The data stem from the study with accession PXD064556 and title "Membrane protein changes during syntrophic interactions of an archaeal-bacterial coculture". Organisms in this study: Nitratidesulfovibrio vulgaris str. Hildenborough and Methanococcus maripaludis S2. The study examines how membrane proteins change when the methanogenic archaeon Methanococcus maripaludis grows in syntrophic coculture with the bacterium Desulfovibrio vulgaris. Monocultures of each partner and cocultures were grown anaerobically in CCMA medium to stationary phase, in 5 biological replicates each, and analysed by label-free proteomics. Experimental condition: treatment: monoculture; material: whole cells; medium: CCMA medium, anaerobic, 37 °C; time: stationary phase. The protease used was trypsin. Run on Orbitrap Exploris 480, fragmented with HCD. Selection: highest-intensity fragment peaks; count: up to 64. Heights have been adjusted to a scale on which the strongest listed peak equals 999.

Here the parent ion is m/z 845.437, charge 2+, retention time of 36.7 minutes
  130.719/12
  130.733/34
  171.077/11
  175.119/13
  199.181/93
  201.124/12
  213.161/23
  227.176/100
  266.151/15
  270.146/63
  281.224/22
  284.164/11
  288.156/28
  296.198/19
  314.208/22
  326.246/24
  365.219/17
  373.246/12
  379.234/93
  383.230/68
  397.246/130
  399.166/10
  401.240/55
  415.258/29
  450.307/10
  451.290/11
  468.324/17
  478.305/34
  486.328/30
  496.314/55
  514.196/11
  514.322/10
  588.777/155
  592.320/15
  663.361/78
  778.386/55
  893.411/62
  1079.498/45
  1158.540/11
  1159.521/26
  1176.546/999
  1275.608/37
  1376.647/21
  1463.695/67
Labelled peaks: 175.119 = y1 | 199.181 = a2 | 201.124 = IS internal | 227.176 = b2 | 270.146 = STV-H2O internal | 288.156 = STV internal | 296.198 = b3-H2O | 314.208 = b3 | 397.246 = b4-H2O | 399.166 = PWD internal | 401.240 = ISTV internal | 415.258 = b4 | 486.328 = a5 | 496.314 = b5-H2O | 514.196 = PWDD internal | 514.322 = b5 | 588.777 = y10++ | 592.320 = y5 | 663.361 = y6 | 778.386 = y7 | 893.411 = y8 | 1079.498 = y9 | 1158.540 = y10-H2O | 1159.521 = y10-NH3 | 1176.546 = y10 | 1275.608 = y11 | 1376.647 = y12 | 1463.695 = y13
Peptide call: LISTVPWDDAGNFVR
Est. probability: 99%
Modifications: none
Molecular formula: C77H116N20O23
Intensity explained: 85%
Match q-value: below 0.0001
Species: Methanococcus maripaludis
Precursor neutral mass: 1688.859 Da
Stretches of unproven order: G11-V14